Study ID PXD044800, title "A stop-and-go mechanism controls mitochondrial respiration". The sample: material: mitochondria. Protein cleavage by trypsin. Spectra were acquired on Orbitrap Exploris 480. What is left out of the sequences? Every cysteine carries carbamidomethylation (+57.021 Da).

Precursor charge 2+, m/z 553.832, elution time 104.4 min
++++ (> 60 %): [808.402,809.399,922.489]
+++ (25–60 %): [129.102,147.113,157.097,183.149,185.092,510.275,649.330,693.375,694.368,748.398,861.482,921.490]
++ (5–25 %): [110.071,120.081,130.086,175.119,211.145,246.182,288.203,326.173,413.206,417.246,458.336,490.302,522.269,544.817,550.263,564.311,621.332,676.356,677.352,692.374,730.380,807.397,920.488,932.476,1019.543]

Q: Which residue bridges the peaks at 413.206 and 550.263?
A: The spacing of 137.057 matches histidine (H), whose residue mass is 137.059.

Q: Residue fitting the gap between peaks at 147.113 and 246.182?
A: The residue matching the gap of 99.069 is valine (V), residue mass 99.068.

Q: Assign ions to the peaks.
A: y1 (147.113); y2 (246.182); y4 (458.336); y9^2+ (490.302); b2 (185.092); b4 (413.206); b5 (550.263); b6 (649.330); b7 (748.398); b8 (861.482); y1-H2O (129.102); y1-NH3 (130.086); a2 (157.097); a5 (522.269); a6 (621.332); imm(H) (110.071)

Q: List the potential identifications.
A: (fo)-VGLDHVVLVK
Est. probability: 85%

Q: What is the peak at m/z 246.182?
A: The ion y2 accounts for m/z 246.182: the last 2 residues (VK), charge 1+.

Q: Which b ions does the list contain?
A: b2, b4, b5, b6, b7 and b8.

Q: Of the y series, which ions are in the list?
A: y1, y2, y4 and y9.

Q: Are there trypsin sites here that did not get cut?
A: There are none.